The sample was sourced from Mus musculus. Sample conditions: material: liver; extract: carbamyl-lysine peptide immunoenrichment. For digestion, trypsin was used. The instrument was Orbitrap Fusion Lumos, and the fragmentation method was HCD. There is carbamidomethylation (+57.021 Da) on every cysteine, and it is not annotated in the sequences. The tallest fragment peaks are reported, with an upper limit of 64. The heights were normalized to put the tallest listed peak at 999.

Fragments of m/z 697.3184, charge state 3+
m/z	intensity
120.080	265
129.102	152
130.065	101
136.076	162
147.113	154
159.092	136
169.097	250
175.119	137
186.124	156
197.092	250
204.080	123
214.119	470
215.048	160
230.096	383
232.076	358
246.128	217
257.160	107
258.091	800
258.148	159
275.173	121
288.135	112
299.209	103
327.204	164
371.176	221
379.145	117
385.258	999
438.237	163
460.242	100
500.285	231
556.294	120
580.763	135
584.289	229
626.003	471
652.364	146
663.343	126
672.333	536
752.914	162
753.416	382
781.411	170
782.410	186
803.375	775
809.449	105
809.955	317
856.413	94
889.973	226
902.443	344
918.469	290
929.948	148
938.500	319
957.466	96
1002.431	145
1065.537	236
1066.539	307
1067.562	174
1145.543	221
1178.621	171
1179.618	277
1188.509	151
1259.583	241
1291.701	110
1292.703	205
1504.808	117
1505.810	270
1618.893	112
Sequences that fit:
1. ACFLMAHNGWVMGDDPLR [99%]
Elemental formula: C91H136N26O25S3
Calculated monoisotopic mass: 2088.9332 Da
Error: +0.1 ppm
Intensity explained: 34%
Bond coverage: 11 of 17
Protein match: Glycogen debranching enzyme (Agl, F8VPN4)
Protein positions: 452-469
Precursor neutral mass: 2088.933 Da
Marked peaks: Imm-F = 120.080, Imm-W = 159.092, y1+ = 175.119, a2+ = 204.080, b2+ = 232.076, b3+ = 379.145, y3+ = 385.258, y4+ = 500.285, y6+ = 672.333, y7+ = 803.375, y15++ = 856.413, y8+ = 902.443, y16++ = 929.948, b9+ = 1002.431, y10+ = 1145.543, b10+ = 1188.509, y11+ = 1259.583
Likely also present: VNPCIGGVILFHETLYQK [z=3] - y1+ = 147.113, b2+ = 214.119, y2+ = 275.173, y3+ = 438.237, b5+ = 584.289, y5+ = 652.364, y6+ = 781.411, y7+ = 918.469, y8+ = 1065.537, y9+ = 1178.621, y10+ = 1291.701